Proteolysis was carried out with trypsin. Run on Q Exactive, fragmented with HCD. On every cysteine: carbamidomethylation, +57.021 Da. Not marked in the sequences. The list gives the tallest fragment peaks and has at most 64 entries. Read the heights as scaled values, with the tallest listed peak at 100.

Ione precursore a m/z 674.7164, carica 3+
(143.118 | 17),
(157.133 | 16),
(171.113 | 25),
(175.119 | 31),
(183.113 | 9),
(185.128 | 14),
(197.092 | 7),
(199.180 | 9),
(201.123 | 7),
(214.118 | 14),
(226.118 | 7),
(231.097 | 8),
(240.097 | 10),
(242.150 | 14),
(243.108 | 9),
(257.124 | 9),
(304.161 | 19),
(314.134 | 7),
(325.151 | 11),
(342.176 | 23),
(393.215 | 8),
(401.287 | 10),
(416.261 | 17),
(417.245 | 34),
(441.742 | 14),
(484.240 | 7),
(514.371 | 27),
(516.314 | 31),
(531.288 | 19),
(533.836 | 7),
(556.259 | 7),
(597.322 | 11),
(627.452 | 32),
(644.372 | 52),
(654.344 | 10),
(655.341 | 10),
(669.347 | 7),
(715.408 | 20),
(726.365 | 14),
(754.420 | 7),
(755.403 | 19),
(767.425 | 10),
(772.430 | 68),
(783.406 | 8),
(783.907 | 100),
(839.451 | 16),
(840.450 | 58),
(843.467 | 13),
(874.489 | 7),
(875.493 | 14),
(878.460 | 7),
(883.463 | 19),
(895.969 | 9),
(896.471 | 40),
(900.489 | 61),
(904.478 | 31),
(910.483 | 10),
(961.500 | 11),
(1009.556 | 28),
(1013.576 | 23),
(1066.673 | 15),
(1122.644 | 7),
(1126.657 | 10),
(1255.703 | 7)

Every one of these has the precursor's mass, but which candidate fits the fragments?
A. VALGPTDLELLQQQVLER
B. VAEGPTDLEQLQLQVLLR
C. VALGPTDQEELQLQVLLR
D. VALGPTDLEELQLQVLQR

A
Matched b and y ions by option: 16 for A, 3 for B, 4 for C and 8 for D.

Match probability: 0.90
Peak identities: 143.118 is a2, 157.133 is internal AL-CO, 171.113 is b2, 175.119 is y1, 185.128 is internal AL, 242.150 is internal LQ, 257.124 is internal QQ, 304.161 is y2, 314.134 is internal PTD, 417.245 is y3, 441.742 is y7-H2O^2+, 516.314 is y4, 556.259 is internal PTDLE, 644.372 is y5, 654.344 is b7, 669.347 is internal PTDLEL, 754.420 is y6-H2O, 755.403 is y6-NH3, 767.425 is b8, 772.430 is y6, 878.460 is b9-H2O, 883.463 is y7-NH3, 896.471 is b9, 900.489 is y7, 1009.556 is b10, 1013.576 is y8, 1122.644 is b11, 1126.657 is y9, 1255.703 is y10